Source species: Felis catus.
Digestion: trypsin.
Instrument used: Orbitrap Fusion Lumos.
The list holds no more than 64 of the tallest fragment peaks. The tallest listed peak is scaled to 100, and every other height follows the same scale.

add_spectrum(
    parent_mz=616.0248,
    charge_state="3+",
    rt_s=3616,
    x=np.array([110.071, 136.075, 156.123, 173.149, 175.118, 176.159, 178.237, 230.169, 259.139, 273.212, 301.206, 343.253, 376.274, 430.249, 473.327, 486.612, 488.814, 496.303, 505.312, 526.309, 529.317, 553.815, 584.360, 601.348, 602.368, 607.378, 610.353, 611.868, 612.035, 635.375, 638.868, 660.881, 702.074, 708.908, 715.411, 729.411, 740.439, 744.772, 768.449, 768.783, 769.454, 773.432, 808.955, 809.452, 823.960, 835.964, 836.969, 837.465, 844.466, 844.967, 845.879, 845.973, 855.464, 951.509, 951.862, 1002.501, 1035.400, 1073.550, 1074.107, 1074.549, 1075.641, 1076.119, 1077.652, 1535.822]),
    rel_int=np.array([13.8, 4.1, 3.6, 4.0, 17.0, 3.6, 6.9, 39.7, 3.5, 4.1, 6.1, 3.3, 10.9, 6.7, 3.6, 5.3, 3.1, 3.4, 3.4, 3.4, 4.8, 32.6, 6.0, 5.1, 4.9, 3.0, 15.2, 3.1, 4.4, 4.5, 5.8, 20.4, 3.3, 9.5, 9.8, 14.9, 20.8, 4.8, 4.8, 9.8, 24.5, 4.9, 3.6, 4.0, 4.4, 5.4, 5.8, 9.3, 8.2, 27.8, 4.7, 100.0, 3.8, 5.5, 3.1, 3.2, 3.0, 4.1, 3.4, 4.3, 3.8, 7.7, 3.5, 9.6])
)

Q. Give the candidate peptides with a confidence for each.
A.
- (+229.16)-AEFGK(+229.16)DLTHLTR (confident)

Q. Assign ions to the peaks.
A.
- whole tag, 230.169
- b6++, 553.815
- y6+, 740.439
- b8++, 660.881
- y1+, 175.118
- b7++, 610.353
- b9++, 729.411
- immonium H, 110.071
- y10++, 708.908
- b2+, 430.249
- b1+, 301.206
- b7-H2O++, 601.348
- y11++, 773.432
- y9++, 635.375
- a1+, 273.212
- y7+, 855.464
- y2-NH3+, 259.139
- y4+, 526.309
- b5++, 496.303